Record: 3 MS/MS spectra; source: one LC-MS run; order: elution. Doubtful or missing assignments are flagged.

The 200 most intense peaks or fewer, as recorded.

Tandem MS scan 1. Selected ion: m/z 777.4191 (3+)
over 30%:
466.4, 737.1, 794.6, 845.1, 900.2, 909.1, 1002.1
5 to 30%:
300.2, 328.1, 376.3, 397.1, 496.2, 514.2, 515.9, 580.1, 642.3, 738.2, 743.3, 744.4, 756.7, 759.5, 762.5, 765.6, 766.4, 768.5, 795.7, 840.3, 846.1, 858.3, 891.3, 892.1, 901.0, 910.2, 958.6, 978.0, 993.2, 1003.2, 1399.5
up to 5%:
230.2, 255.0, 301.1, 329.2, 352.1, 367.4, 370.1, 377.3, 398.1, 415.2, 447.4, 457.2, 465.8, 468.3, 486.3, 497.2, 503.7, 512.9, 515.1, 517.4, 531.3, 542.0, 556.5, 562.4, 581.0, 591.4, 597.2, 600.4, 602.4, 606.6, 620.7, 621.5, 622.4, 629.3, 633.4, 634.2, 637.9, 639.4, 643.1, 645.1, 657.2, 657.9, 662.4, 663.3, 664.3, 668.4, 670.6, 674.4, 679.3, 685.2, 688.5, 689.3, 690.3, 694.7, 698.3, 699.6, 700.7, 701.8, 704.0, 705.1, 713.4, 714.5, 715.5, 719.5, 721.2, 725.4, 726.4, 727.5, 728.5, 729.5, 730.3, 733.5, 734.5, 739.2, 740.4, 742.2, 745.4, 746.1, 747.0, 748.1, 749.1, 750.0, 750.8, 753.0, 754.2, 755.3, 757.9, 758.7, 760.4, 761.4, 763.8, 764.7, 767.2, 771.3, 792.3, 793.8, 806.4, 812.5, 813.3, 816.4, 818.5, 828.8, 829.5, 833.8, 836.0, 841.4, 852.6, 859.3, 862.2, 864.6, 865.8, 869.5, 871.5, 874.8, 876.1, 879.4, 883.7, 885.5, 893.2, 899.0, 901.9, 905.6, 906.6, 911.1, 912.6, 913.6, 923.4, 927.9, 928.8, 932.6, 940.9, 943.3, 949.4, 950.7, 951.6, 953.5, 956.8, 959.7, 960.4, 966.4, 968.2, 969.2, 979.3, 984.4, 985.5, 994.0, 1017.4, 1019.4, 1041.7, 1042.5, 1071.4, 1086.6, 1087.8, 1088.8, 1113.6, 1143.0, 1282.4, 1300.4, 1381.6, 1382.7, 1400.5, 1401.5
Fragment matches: 376.3 is y1 +K(tmt), 466.4 is y4(2+) +PTK(tmt), 688.5 is y8(2+), 737.1 is y9(2+) +P, 794.6 is y10(2+) +D, 845.1 is y11(2+) +T, 909.1 is y12(2+) +Q, 958.6 is y13(2+) +V, 1002.1 is y14(2+) +S, 328.1 is b2 +C(nem)V, 415.2 is b3 +S, 514.2 is b4 +V, 642.3 is b5 +Q, 743.3 is b6 +T, 858.3 is b7 +D, 1399.5 is b12, 978.0 is b15(2+) +PTK(tmt), 900.2 is y12-18(2+), 397.1 is b3-18, 496.2 is b4-18, 1381.6 is b12-18, 377.3 is y1 iso1, 398.1 is b3-18 iso1, 497.2 is b4-18 iso1, 515.1 is b4 iso1, 643.1 is b5 iso1, 744.4 is b6 iso1, 859.3 is b7 iso1, 1382.7 is b12-18 iso1, 1400.5 is b12 iso1
Top hit: C(nem)VSVQTDPTDEVPTK(tmt)K(tmt)
Confidence: secure, 99%
Chemical formula: C95[13C]8H170N22[15N]2O34S
Calculated mass: 2329.2241 Da
Source protein: Protein SON (Son, Q9QX47)
Location: 92-107

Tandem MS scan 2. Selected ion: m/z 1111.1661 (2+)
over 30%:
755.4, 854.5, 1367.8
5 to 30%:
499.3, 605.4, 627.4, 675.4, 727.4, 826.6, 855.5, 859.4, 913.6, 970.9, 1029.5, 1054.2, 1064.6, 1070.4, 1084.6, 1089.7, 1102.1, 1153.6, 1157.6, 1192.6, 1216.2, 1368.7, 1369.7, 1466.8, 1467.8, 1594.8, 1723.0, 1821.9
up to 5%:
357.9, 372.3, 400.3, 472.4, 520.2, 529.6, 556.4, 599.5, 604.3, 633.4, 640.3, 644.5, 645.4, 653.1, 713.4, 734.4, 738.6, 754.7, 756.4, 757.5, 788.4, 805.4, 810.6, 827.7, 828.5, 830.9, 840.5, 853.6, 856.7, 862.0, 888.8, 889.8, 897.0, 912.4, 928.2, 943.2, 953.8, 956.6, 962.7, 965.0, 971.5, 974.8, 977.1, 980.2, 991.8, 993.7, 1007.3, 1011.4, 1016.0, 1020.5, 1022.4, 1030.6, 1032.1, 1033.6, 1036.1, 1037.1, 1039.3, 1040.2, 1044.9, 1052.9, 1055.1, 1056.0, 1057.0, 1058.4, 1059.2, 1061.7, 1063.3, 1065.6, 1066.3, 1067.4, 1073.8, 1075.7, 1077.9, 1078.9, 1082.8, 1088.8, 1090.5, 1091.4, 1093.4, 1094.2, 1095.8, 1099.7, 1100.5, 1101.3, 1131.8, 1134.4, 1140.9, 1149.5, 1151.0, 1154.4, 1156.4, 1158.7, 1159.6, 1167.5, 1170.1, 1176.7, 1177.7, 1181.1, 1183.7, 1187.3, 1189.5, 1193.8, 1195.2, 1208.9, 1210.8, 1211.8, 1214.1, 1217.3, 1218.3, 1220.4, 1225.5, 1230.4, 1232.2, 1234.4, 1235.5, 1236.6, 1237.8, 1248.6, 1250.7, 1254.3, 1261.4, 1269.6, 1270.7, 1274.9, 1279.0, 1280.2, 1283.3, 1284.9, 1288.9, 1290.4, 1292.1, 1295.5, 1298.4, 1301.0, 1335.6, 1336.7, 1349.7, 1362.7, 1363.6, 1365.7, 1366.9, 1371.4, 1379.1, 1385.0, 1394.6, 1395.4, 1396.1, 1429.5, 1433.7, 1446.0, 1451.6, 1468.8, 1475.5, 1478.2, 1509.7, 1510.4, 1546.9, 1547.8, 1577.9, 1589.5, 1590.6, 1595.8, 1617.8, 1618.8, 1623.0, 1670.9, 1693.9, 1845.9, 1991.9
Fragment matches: 604.3 is y2 +C(nem)K(tmt), 675.4 is y3 +A, 788.4 is y4 +L, 859.4 is y5 +A, 1029.5 is y7 +GI, 1157.6 is y9 +GA, 1270.7 is y10 +L, 1367.8 is y11 +P, 1466.8 is y12 +V, 1594.8 is y13 +Q, 1723.0 is y15 +GA, 1821.9 is y16 +V, 400.3 is b2 +(tmt)-GI, 499.3 is b3 +V, 556.4 is b4 +G, 627.4 is b5 +A, 755.4 is b6 +Q, 854.5 is b7 +V, 1064.6 is b9 +PL, 1192.6 is b11 +GA, 1362.7 is b13 +GI, 1546.9 is b15 +AL, 1577.9 is y13-17, 727.4 is a6, 826.6 is a7, 756.4 is b6 iso1, 855.5 is b7 iso1, 1030.6 is y7 iso1, 1065.6 is b9 iso1, 1158.7 is y9 iso1, 1193.8 is b11 iso1, 1363.6 is b13 iso1, 1368.7 is y11 iso1, 1467.8 is y12 iso1, 1547.8 is b15 iso1, 1595.8 is y13 iso1
Top hit: (tmt)-GIVGAQVPLGAGIALAC(nem)K(tmt)
Confidence: secure, 99%
Chemical formula: C95[13C]8H175N23[15N]2O26S
Calculated mass: 2220.3070 Da
Source protein: Pyruvate dehydrogenase E1 component subunit alpha, somatic form, mitochondrial (Pdha1, P35486)
Location: 165-182

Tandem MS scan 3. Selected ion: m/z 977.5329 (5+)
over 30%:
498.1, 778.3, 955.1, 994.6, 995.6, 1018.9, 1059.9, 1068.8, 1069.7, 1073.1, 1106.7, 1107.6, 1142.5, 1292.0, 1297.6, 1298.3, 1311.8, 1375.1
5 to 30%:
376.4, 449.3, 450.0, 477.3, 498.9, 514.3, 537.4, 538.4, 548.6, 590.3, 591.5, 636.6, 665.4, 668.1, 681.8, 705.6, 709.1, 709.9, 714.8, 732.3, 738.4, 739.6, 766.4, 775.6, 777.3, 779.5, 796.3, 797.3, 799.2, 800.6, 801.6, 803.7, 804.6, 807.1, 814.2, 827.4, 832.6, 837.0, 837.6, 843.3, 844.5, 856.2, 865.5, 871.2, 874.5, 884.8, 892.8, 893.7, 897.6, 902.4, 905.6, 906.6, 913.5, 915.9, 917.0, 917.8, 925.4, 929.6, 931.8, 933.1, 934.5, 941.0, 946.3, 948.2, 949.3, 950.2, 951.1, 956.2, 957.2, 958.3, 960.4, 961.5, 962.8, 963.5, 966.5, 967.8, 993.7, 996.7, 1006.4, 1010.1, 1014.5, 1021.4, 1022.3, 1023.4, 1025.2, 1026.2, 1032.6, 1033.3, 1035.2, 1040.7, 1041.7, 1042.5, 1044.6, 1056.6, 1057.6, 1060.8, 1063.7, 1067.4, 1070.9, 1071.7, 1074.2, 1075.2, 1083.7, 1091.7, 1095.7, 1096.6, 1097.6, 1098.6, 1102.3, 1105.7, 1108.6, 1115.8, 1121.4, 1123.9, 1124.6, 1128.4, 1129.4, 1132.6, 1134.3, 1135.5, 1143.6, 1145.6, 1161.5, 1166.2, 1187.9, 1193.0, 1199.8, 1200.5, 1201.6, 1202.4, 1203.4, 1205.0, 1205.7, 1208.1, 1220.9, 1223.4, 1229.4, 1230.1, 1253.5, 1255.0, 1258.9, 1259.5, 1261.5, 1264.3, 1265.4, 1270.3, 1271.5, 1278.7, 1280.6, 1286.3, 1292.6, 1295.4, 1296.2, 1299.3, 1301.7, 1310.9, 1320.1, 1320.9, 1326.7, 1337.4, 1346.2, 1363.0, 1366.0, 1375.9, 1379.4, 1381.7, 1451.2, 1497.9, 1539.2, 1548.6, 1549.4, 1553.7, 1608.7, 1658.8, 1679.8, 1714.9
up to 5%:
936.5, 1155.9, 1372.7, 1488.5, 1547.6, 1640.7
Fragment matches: 376.4 is y1 +K(tmt), 477.3 is y2 +T, 590.3 is y3 +L, 800.6 is y5 +PL, 897.6 is y6 +P, 449.3 is y6(2+), 994.6 is y7 +P, 498.1 is y7(2+), 1095.7 is y8 +T, 1068.8 is y17(2+), 709.1 is b4, 796.3 is b5 +S, 1200.5 is b9, 1297.6 is b10 +P, 1106.7 is b16(2+), 1310.9 is b20(2+), 1375.1 is b21(2+) +Q, 514.3 is b3-98, 778.3 is b5-18, 1608.7 is b25(2+) or b26-98(2+), 709.9 is b4 iso1, 779.5 is b5-18 iso1, 797.3 is b5 iso1, 995.6 is y7 iso1, 1201.6 is b9 iso1
Top hit: (tmt)-SQS(ph)PSPPPLPEDLEK(tmt)APVVLQPEQIVSEEETPPPLLTK(tmt)
Confidence: favoured, 75%
Could also be: (tmt)-SQSPS(ph)PPPLPEDLEK(tmt)APVVLQPEQIVSEEETPPPLLTK(tmt) [outside chance, 15%]; (tmt)-S(ph)QSPSPPPLPEDLEK(tmt)APVVLQPEQIVSEEETPPPLLTK(tmt) [outside chance, 10%]
The peaks do not settle the modification site.
Source protein: Apoptotic chromatin condensation inducer in the nucleus (Acin1, Q9JIX8)
Location: 387-424

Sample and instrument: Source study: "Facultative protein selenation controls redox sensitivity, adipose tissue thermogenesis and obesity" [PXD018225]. Organism of origin: Mus musculus. The digest was prepared with trypsin. Spectra were acquired by CID fragmentation; the instrument was LTQ Orbitrap Velos. Expect fragment mass errors of up to 0.5 m/z.